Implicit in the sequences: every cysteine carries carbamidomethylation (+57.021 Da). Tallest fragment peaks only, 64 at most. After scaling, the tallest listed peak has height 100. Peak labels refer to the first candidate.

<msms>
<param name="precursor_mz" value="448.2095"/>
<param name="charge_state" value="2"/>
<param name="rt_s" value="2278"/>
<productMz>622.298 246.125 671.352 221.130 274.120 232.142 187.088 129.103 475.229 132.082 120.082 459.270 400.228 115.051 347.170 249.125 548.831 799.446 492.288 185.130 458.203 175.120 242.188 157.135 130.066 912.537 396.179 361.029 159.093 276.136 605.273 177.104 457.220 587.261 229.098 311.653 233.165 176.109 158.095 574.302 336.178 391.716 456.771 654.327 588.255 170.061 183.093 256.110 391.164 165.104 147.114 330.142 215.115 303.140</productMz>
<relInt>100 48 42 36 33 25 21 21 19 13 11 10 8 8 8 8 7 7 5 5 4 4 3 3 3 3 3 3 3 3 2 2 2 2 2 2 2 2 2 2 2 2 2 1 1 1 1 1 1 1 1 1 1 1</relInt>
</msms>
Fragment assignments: 622.298 y5 | 246.125 a2 | 274.120 b2 | 232.142 y2 | 475.229 y4 | 120.082 imm F | 347.170 y3 | 458.203 y4-NH3 | 175.120 y1 | 396.179 y6-NH3^2 | 159.093 imm W | 276.136 FQ internal | 605.273 y5-NH3 | 457.220 y4-H2O | 311.653 y5^2 | 158.095 y1-NH3 | 256.110 b2-H2O | 391.164 FQD internal | 330.142 y3-NH3 | 215.115 y2-NH3 | 303.140 y5-NH3^2
Peptide call: SWFQDGR
Assignment confidence: 99%
Modified residues: none | Theoretical neutral mass: 894.3984 Da | Error: +6.7 ppm | Matched intensity: 54% | Backbone bonds with an ion: 5 of 6 | Species: Homo sapiens | Measured neutral mass: 894.404 Da | Order taken from the database: S1-W2

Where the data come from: Sample organism: Homo sapiens. Digested with trypsin. The data were collected using HCD fragmentation.